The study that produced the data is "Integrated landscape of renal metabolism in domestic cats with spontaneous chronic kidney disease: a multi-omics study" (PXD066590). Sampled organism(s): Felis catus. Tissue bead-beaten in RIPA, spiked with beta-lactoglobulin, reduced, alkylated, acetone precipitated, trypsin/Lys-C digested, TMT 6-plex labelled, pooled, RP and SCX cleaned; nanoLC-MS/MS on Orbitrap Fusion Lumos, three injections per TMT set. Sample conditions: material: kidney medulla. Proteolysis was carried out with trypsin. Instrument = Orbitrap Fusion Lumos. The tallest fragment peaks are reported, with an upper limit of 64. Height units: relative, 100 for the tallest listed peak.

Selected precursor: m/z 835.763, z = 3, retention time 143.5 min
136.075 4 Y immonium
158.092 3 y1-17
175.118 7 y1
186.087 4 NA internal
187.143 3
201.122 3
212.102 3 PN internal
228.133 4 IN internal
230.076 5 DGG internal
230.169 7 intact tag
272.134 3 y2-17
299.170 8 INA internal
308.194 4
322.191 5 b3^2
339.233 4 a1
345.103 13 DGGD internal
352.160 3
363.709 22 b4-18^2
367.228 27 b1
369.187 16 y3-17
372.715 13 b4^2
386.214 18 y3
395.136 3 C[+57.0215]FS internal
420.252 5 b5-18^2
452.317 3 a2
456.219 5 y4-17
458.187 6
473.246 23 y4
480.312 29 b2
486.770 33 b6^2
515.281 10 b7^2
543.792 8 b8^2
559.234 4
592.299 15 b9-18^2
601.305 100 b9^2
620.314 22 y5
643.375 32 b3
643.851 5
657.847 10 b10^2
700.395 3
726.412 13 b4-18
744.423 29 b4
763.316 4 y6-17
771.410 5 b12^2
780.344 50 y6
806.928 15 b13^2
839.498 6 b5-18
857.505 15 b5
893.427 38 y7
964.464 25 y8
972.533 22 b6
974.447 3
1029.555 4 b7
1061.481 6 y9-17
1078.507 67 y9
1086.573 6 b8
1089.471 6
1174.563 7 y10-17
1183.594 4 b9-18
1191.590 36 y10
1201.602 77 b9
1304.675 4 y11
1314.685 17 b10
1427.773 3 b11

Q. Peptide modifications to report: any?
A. Yes, it bears a TMT 6/10/11-plex tag on the N-terminus and carbamidomethylation on C15.

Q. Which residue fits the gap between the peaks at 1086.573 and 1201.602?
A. Gap 115.029: aspartate (D), residue mass 115.027.

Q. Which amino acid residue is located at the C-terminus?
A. Arginine, symbol R.

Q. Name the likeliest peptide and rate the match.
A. [+229.1629]-HLYTLDGGDIINALC[+57.0215]FSPNR
Probability: 0.99

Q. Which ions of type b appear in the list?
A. b1, b2, b3, b4, b5, b6, b7, b8, b9, b10, b11, b12 and b13.

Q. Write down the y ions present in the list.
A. y1, y3, y4, y5, y6, y7, y8, y9, y10 and y11.

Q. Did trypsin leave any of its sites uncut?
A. Missed sites: 0.